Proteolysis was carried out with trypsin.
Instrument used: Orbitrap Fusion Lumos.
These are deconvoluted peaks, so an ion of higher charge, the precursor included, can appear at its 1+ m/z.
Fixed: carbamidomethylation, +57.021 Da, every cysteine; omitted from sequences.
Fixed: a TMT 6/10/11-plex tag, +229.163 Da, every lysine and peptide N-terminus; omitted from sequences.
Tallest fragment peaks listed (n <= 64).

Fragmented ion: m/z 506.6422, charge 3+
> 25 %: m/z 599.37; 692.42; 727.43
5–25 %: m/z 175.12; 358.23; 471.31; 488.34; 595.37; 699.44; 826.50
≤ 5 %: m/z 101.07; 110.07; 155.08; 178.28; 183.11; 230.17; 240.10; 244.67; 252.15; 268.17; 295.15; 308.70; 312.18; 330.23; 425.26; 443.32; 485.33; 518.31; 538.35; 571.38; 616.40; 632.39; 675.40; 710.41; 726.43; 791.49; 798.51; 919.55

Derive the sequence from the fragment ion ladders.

The precursor at m/z 506.6422 with charge 3+ has a neutral mass of 1516.905 Da.

y ions in order from the C-terminus, measured from water plus a proton (19.018):
y1 175.12: +156.10 = R
y2 312.18: +137.06 = H
y3 425.26: +113.08 = L/I
y4 538.35: +113.09 = L/I
y5 595.37: +57.02 = G
y6 692.42: +97.05 = P
y7 791.49: +99.07 = V
y8 919.55: +128.06 = Q
Final y -> MH+: 598.36 = a gap of unknown composition

b-ion ladder, read starting at the N-terminus, from a single proton (1.007):
b1 358.23: +357.22 = Q with the terminal +229.16
b2 471.31: +113.08 = L/I
b3 599.37: +128.06 = Q
b4 727.43: +128.06 = Q
b5 826.50: +99.07 = V

The match is QLQQVPGLLHR (calculated mass 1516.904 Da). The ladders do not distinguish L from I.

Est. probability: 99%
Fragment assignments:
immonium Q	101.07
immonium H	110.07
int PG	155.08
y1	175.12
whole tag	230.17
int PGL	268.17
y2-NH3	295.15
y2	312.18
a1	330.23
b1	358.23
y3	425.26
a2	443.32
b2	471.31
int PGLLH	518.31
y4	538.35
a3	571.38
y5	595.37
b3	599.37
y6-NH3	675.40
y6	692.42
a4	699.44
b4-NH3	710.41
b4	727.43
y7	791.49
a5	798.51
b5	826.50
y8	919.55